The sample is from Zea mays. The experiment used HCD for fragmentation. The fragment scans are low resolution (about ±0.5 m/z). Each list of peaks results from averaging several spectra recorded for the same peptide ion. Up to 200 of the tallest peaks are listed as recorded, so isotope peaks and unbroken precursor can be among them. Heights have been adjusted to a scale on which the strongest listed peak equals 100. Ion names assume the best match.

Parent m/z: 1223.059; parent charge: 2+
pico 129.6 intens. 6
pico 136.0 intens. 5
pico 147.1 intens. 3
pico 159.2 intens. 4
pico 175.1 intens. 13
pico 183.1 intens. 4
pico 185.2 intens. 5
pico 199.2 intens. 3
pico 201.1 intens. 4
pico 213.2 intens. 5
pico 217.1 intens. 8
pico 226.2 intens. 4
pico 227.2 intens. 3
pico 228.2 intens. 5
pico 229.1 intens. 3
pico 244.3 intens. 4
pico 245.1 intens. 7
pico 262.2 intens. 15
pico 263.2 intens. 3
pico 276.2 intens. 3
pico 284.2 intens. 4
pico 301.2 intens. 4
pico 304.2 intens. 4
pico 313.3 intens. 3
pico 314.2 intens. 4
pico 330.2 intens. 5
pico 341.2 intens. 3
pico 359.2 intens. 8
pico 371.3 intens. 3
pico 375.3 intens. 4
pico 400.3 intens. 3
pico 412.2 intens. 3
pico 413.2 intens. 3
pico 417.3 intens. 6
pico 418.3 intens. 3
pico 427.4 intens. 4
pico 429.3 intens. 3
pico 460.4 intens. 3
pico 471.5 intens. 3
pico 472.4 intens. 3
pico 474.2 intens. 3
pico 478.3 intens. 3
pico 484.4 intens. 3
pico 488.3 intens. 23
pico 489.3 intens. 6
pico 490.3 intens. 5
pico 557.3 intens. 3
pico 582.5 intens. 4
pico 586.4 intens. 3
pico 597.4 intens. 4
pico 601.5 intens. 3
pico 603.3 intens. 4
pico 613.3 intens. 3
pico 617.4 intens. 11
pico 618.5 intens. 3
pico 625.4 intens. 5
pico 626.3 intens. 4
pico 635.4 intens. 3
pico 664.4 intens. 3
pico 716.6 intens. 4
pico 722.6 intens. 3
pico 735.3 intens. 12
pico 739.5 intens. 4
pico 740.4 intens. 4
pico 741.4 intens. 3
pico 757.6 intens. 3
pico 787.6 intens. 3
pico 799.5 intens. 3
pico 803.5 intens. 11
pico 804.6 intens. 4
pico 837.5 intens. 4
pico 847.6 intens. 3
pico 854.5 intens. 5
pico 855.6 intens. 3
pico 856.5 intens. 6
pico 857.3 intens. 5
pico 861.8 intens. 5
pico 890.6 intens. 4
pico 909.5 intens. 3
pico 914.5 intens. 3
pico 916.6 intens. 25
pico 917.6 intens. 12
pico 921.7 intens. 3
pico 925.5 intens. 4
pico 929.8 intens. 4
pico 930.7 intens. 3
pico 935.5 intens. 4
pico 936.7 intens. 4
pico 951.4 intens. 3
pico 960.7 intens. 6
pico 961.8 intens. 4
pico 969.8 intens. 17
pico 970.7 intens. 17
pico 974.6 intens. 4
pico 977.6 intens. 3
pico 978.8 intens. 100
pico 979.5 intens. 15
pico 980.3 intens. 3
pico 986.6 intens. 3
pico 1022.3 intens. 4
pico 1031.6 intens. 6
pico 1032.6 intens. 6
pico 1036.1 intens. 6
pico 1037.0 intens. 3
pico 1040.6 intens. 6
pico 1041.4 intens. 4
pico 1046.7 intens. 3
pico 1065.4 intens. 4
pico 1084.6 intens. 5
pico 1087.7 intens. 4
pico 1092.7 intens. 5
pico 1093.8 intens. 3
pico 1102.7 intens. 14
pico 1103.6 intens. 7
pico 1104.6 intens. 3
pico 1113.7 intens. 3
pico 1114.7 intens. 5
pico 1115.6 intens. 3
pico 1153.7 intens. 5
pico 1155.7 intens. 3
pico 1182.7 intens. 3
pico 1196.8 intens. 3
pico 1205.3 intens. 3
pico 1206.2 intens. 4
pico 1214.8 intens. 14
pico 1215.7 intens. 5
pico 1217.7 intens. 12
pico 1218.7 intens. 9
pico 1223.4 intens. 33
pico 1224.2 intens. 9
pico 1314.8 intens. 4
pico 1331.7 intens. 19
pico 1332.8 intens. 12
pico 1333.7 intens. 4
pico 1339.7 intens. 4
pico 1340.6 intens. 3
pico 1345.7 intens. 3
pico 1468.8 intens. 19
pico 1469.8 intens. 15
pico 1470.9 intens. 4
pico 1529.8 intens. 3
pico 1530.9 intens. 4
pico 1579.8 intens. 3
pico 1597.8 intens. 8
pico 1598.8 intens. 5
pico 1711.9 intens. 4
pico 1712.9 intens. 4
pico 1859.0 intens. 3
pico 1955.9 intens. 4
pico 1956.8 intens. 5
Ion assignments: 159.2 [imm. W], 175.1 [y1], 244.3 [b2-H2O], 245.1 [b2-NH3], 262.2 [b2], 304.2 [y2], 375.3 [b3], 400.3 [y3-NH3], 417.3 [y3], 488.3 [y4], 489.3 [y4+i], 617.4 [y5], 618.5 [y5+i], 735.3 [y12^2], 803.5 [y6], 804.6 [y6+i], 916.6 [y7], 917.6 [y7+i], 969.8 [y16-H2O^2], 977.6 [b8], 978.8 [y16^2], 1031.6 [y8], 1084.6 [y9-H2O], 1102.7 [y9], 1103.6 [y9+i], 1217.7 [y10], 1218.7 [y10+i], 1331.7 [y11], 1332.8 [y11+i], 1468.8 [y12], 1469.8 [y12+i], 1529.8 [b13], 1579.8 [y13-H2O], 1597.8 [y13], 1598.8 [y13+i], 1711.9 [y14], 1712.9 [y14+i], 1859.0 [y15], 1955.9 [y16], 1956.8 [y16+i]
Proposed sequence: FNLDPFNEHNDADLWEALER
Confidence: high
Could also be: n/a
Modifications: none | Chemical formula: C109H153N29O36 | Matched intensity: 47% | Bonds covered: 18 of 19 | Stretches of unproven order: F1-N2